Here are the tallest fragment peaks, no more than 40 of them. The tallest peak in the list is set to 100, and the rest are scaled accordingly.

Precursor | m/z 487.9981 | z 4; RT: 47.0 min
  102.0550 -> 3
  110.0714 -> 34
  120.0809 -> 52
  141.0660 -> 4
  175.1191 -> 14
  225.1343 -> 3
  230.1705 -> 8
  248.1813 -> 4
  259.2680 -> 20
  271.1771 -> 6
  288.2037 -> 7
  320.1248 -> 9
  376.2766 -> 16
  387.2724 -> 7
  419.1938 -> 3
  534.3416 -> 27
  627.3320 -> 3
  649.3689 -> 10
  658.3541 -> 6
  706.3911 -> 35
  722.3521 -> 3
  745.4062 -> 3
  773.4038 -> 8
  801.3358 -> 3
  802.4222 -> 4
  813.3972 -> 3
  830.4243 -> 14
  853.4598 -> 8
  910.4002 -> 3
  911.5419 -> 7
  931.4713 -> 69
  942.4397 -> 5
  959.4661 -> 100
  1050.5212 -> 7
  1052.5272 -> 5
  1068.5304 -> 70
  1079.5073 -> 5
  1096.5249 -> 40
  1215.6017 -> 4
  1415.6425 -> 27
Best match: [TMT6plex]-EREEGEHFGDFVIR
How sure: 99%
Other possibilities: nothing close
Chemical formula: C83[13C]4H130N23[15N]O27
Precursor error: -0.5 ppm
Intensity explained: 87%
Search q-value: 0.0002
Species: Bacillus subtilis
Neutral mass: 1947.963 Da
Residues whose order the peaks leave open: E1-E4
Peak labels:
  102.0550 -> 3 (imm. E)
  110.0714 -> 34 (imm. H)
  120.0809 -> 52 (imm. F)
  141.0660 -> 4 (?)
  175.1191 -> 14 (y(1))
  225.1343 -> 3 (?)
  230.1705 -> 8 (tag ion)
  248.1813 -> 4 (?)
  259.2680 -> 20 (?)
  271.1771 -> 6 (y(2)-NH3)
  288.2037 -> 7 (y(2))
  320.1248 -> 9 (int(FGD))
  376.2766 -> 16 (?)
  387.2724 -> 7 (y(3))
  419.1938 -> 3 (int(GDFV))
  534.3416 -> 27 (y(4))
  627.3320 -> 3 (b(3)-NH3)
  649.3689 -> 10 (y(5))
  658.3541 -> 6 (?)
  706.3911 -> 35 (y(6))
  722.3521 -> 3 (?)
  745.4062 -> 3 (a(4))
  773.4038 -> 8 (b(4))
  801.3358 -> 3 (?)
  802.4222 -> 4 (?)
  813.3972 -> 3 (b(5)-NH3)
  830.4243 -> 14 (b(5))
  853.4598 -> 8 (y(7))
  910.4002 -> 3 (?)
  911.5419 -> 7 (?)
  931.4713 -> 69 (a(6))
  942.4397 -> 5 (b(6)-NH3)
  959.4661 -> 100 (b(6))
  1050.5212 -> 7 (?)
  1052.5272 -> 5 (?)
  1068.5304 -> 70 (a(7))
  1079.5073 -> 5 (b(7)-NH3)
  1096.5249 -> 40 (b(7))
  1215.6017 -> 4 (?)
  1415.6425 -> 27 (b(10))

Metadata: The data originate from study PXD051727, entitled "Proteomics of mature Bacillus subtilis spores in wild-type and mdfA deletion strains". The sample originates from Bacillus subtilis PY79. Sample conditions: strain: PY79; material: mature spores; extract: high pH reversed-phase peptide fraction; fraction: 1. The protease used was trypsin. Instrument used: Orbitrap Fusion.